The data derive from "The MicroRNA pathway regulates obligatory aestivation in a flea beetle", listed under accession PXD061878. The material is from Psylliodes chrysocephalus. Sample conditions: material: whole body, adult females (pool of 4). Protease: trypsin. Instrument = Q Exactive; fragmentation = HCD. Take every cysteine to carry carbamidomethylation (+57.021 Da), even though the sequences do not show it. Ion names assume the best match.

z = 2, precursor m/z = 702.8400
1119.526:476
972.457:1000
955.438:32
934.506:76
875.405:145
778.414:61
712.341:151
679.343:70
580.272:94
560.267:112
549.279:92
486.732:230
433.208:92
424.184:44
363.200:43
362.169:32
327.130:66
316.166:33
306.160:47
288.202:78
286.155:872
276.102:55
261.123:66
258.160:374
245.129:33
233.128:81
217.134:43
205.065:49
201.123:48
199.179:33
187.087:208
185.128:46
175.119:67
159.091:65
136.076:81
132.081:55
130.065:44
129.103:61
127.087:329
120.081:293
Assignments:
972.457 → y7
286.155 → b2
1119.526 → y8
258.160 → a2
120.081 → F immonium
486.732 → y7^2+
712.341 → y5
875.405 → y6
560.267 → y8^2+
549.279 → y4
136.076 → Y immonium
233.128 → int. PY-CO
175.119 → y1
261.123 → int. PY
159.091 → W immonium
424.184 → int. PYY
363.200 → y3
217.134 → int. FP-CO
245.129 → int. FP
955.438 → y7-NH3
What it could be:
* VWFPYYWSTR (confidence 0.99)
Modifications: none
Elemental formula: C72H89N15O15
Mass error: -0.6 ppm
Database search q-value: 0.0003
Taxon: Psylliodes chrysocephalus
Neutral mass: 1403.665 Da
Stretches of unproven order: V1-W2, S8-T9